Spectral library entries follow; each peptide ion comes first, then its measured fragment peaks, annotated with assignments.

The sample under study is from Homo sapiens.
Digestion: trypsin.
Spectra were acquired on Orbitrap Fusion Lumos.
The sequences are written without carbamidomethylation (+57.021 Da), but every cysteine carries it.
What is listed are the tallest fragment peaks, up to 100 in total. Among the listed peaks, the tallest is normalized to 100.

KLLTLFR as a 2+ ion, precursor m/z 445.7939
99.092	3	?
101.107	3	a1
102.091	3	?
110.071	14	?
115.086	2	?
120.080	12	F immonium
129.102	71	?
130.086	5	?
134.977	2	?
136.075	5	?
141.066	2	?
143.118	2	?
147.113	6	?
149.045	4	?
158.092	5	y1-NH3
159.497	1	?
167.055	4	?
167.094	1	?
171.113	3	?
173.128	14	?
175.119	27	y1
178.134	2	?
178.214	5	?
185.128	2	?
185.165	3	?
187.144	4	internal-LT-CO
197.165	17	?
199.180	4	internal-LL-CO
201.123	14	?
204.135	2	?
209.706	2	?
214.191	4	a2
215.139	3	internal-LT
224.176	5	b2-H2O
225.044	2	?
225.158	4	b2-NH3
227.175	2	internal-LL
233.165	2	?
238.115	2	?
242.186	7	b2
251.151	2	?
260.196	2	?
305.161	6	y2-NH3
306.160	2	?
308.172	2	?
310.213	4	internal-LLT-H2O
322.187	5	y2
328.223	3	internal-LLT
337.259	4	b3-H2O
341.018	7	?
351.922	2	?
355.272	4	b3
359.028	24	?
367.270	12	?
409.292	30	?
418.248	3	y3-NH3
427.302	45	?
431.771	2	?
435.271	6	y3
436.791	5	p-H2O^2+
437.283	7	p-NH3^2+
476.282	4	?
477.285	4	?
536.319	31	y4
582.341	3	?
587.350	6	?
589.367	3	?
590.370	7	?
631.392	5	y5-H2O
647.318	3	?
649.402	100	y5
651.312	2	?
664.341	6	?
688.440	3	?
689.437	10	?
744.473	2	y6-H2O
762.485	77	y6
772.472	9	?
773.043	2	?
Match confidence: 0.99

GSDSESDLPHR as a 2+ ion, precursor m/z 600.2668
110.071	36	H immonium
120.081	12	?
129.102	45	?
130.086	14	?
133.043	59	?
136.075	12	?
140.071	26	?
147.112	33	?
157.060	14	?
160.170	12	?
175.118	46	y1
178.217	100	?
185.054	12	?
185.092	28	?
220.074	20	?
248.069	16	?
280.111	14	?
332.228	16	?
355.107	35	?
373.118	27	?
409.230	65	y3
435.201	41	?
467.492	13	?
485.763	28	?
522.314	34	y4
531.266	19	?
543.757	21	?
582.275	14	?
582.779	18	?
590.315	16	?
590.776	16	?
591.287	30	?
591.782	38	?
631.326	65	?
634.371	13	?
637.343	17	y5
661.353	46	?
670.331	17	?
671.384	26	?
685.171	13	?
707.384	15	?
724.374	41	y6
742.415	18	?
766.314	17	?
808.420	58	?
853.410	29	y7
923.456	21	?
924.435	21	?
939.253	15	?
940.461	25	y8
949.440	28	?
961.720	16	?
968.451	40	?
970.504	38	?
1102.485	16	?
Match confidence: 0.99

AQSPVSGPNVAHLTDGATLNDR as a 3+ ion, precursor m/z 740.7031
160.467	16	?
169.132	21	?
171.112	41	?
175.119	39	y1
197.127	20	?
200.104	34	b2
213.086	16	?
223.156	14	?
242.149	72	?
251.150	20	?
287.135	20	b3
330.175	15	?
395.203	26	?
491.262	17	?
497.283	97	?
532.792	18	?
640.577	16	?
668.999	20	?
683.831	27	?
731.352	25	?
746.372	26	y7
766.374	23	b16^2+
806.377	24	?
823.392	20	?
825.925	18	y16^2+
869.428	54	y17^2+
927.505	20	?
936.445	23	?
962.448	45	y9
967.488	40	y19^2+
992.463	19	?
1005.536	19	?
1006.530	29	?
1011.505	34	?
1052.461	31	?
1075.540	23	y10
1138.488	56	?
1139.497	100	?
1212.599	33	y11
1230.586	27	?
1283.612	39	y12
1450.741	19	?
1643.511	20	?
Match confidence: 0.99

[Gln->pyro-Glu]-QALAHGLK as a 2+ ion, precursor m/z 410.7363
107.371	2	?
110.063	4	?
110.071	57	H immonium
112.087	4	?
120.080	29	?
129.102	65	y1-H2O
130.086	53	y1-NH3
133.043	3	?
136.075	5	?
139.155	3	?
143.117	5	?
147.101	4	?
147.112	73	y1
155.081	31	a2
157.133	9	internal-AL-CO
159.093	5	?
166.060	3	?
170.900	3	?
171.177	3	?
173.128	3	?
175.118	23	?
177.102	15	?
181.108	6	internal-AH-CO
183.076	12	b2
183.111	4	?
185.128	7	internal-AL
193.609	3	?
195.087	25	internal-HG
197.129	4	?
197.672	3	?
200.200	3	?
209.103	14	internal-AH
225.170	8	?
227.641	17	y4^2+
231.112	14	?
234.698	4	?
246.128	9	?
253.167	6	?
259.107	4	?
260.196	15	y2
261.459	3	?
263.160	28	y5^2+
266.124	19	internal-AHG
268.165	18	a3
276.166	9	?
280.173	4	?
282.182	4	?
290.149	6	?
294.117	4	?
296.160	39	b3
308.171	20	internal-HGL
310.698	3	?
317.218	92	y3
319.702	22	y6^2+
322.186	7	internal-LAH
324.128	4	?
326.183	8	?
328.652	6	?
339.212	4	?
351.212	13	?
355.220	7	y7^2+
361.195	4	?
367.206	12	?
377.178	8	?
379.209	22	internal-LAHG
401.734	7	p-H2O^2+
436.267	13	y4-H2O
454.277	97	y4
464.298	4	?
466.243	4	?
476.262	35	a5
478.236	3	?
490.277	15	?
504.256	45	b5
525.314	100	y5
533.282	4	a6
543.278	8	?
544.288	11	?
561.278	79	b6
592.254	8	?
638.397	18	y6
646.366	20	a7
656.294	7	?
674.360	23	b7
676.625	3	?
689.267	5	?
692.375	9	?
706.299	6	?
721.366	6	?
753.352	6	?
Match confidence: 0.99